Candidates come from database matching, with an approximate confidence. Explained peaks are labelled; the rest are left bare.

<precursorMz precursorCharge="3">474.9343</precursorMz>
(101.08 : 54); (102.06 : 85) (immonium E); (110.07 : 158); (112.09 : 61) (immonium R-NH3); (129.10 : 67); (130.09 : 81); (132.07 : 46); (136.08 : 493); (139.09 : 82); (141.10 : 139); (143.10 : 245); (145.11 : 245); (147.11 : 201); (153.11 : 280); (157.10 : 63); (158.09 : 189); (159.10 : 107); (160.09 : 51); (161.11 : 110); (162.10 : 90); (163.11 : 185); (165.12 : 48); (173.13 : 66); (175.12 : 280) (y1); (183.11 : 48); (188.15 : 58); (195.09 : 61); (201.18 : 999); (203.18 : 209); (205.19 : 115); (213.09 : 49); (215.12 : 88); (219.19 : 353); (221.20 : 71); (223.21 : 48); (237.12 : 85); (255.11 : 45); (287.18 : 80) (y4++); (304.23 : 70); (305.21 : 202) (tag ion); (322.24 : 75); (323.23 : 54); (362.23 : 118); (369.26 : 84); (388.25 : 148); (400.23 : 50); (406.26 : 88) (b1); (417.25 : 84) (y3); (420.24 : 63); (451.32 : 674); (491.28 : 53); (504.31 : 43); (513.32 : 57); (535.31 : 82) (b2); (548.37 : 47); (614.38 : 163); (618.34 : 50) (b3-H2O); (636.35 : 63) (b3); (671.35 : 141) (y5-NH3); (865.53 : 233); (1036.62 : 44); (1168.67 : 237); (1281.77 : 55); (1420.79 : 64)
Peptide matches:
1) [+304.2054]-TETVDRLER: 0.90
PTMs: an iTRAQ 8-plex tag on the N-terminus
Calculated mass: 1421.7781 Da
Precursor mass error: +2.1 ppm
Bond coverage: 6 of 8
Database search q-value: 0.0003
Protein: Myosin-14 (MYH14, Q7Z406)
Residues: 1429-1437
Organism: Homo sapiens
Stretches of unproven order: V4-D5, L7-E8

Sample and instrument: The analysed material came from Homo sapiens. The sample: strain: Calu-3; material: cells. Digestion protease: trypsin. What were the spectra measured on? TripleTOF 5600.